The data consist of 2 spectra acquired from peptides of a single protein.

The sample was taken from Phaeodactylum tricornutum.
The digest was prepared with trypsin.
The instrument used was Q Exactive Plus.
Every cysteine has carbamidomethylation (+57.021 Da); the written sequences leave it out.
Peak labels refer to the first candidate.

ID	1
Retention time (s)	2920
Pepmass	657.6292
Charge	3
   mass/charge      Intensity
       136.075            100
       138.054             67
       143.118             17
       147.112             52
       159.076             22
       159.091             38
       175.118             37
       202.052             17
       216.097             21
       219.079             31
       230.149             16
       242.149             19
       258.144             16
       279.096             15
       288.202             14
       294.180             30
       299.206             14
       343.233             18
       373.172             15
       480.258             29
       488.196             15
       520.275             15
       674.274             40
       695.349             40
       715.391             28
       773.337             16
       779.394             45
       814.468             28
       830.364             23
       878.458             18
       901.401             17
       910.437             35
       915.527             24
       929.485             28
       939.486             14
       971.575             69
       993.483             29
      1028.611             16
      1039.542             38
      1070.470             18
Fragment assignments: {"147.11": "y1", "294.18": "y2", "480.26": "y3", "695.35": "y5", "910.44": "y7", "1070.47": "y8", "258.14": "b2", "373.17": "b3", "488.20": "b4", "674.27": "b5", "773.34": "b6", "830.36": "b7", "901.40": "b8", "230.15": "a2", "159.09": "W immonium"}
Peptide candidates:
- KEDDWVGACSQSQWFK - 99%

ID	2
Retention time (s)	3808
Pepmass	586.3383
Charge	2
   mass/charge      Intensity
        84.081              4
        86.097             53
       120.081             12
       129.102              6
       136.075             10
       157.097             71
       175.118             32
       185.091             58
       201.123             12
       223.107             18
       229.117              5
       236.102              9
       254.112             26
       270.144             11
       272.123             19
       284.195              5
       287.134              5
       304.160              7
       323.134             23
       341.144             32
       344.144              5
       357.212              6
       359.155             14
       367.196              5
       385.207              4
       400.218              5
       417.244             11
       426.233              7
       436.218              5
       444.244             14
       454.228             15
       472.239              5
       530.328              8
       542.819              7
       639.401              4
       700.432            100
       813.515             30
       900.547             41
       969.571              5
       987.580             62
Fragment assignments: {"175.12": "y1", "304.16": "y2", "417.24": "y3", "530.33": "y4", "700.43": "y6", "813.52": "y7", "900.55": "y8", "987.58": "y9", "542.82": "y10^2", "185.09": "b2", "272.12": "b3", "359.16": "b4", "472.24": "b5", "287.13": "y2-NH3", "400.22": "y3-NH3", "969.57": "y9-H2O", "254.11": "b3-H2O", "341.14": "b4-H2O", "454.23": "b5-H2O", "157.10": "a2", "444.24": "a5", "201.12": "internal SI", "284.20": "internal ILG", "385.21": "internal PSSI", "86.10": "L/I immonium"}
Peptide candidates:
- SPSSILGLLER - 99%

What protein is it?
Uncharacterized protein (PHATRDRAFT_32071, B7FQ47).

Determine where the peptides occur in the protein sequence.
SPSSILGLLER (131-141), KEDDWVGACSQSQWFK (167-182).

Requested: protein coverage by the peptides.
27 of 299 residues, which is 9%.